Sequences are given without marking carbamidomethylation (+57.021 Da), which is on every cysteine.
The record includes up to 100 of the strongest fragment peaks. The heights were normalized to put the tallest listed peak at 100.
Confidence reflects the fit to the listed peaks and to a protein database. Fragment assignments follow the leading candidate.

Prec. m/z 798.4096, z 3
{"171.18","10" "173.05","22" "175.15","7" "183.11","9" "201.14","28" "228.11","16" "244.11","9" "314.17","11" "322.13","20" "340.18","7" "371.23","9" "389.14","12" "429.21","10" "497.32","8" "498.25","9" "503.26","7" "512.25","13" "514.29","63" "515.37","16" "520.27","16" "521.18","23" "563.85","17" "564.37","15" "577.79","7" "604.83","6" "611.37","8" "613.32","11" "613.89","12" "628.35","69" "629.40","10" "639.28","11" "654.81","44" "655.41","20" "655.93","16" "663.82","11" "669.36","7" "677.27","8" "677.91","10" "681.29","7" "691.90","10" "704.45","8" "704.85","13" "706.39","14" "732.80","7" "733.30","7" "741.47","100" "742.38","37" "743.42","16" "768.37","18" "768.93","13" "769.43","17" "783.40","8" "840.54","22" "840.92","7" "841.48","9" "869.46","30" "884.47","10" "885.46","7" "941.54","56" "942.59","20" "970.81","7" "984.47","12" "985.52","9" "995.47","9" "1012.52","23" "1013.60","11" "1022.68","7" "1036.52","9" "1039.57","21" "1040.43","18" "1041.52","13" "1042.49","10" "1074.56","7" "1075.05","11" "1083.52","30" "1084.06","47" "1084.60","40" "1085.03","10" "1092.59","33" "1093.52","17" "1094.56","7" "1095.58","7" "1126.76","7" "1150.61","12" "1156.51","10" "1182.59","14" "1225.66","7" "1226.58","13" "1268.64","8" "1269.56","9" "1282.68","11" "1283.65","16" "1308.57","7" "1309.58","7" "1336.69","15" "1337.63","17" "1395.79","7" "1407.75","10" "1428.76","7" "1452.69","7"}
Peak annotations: 175.15 [y1 +R]; 514.29 [y4 +PQN]; 628.35 [y5 +N]; 741.47 [y6 +I]; 371.23 [y6++]; 840.54 [y7 +V]; 941.54 [y8 +T]; 1012.52 [y9 +A]; 1182.59 [y11 +GL]; 1428.76 [y13 +DM]; 783.40 [y14++ +H]; 884.47 [y16++ +AM]; 984.47 [y18++ +SL]; 1083.52 [y20++ +PT]; 228.11 [b3 +AGV]; 1268.64 [b13]; 1452.69 [b15 +LA]; 497.32 [y4-NH3]; 611.37 [y5-NH3]; 1074.56 [y20-H2O++]; 768.37 [b16-H2O++]; 515.37 [y4 iso1]; 629.40 [y5 iso1]; 742.38 [y6 iso1]; 942.59 [y8 iso1]; 1013.60 [y9 iso1]
Best match: AGVPTSLAMHDMGLATVINPQNR (very high, 99%)
Mods: none
Molecular formula: C101H169N31O32S2
Calculated mass: 2392.1991 Da
Matched intensity: 38%
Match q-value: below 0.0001
Source protein: Transcription initiation factor IIB (tfb, A9A391)
Organism: Nitrosopumilus maritimus
Measured neutral mass: 2392.207 Da
Order taken from the database: A1-V3, P4-T5, S6-L7, A8-M9, D11-M12, P20-N22

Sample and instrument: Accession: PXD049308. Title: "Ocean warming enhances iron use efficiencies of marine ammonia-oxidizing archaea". organism=Nitrosopumilus maritimus SCM1. Sample conditions: strain: SCM1; material: whole cells; medium: trace metal clean medium with 1 mM ammonia. The proteins were cleaved with trypsin. For these measurements the instrument was Orbitrap Fusion. The fragment scans are low resolution (about ±0.5 m/z).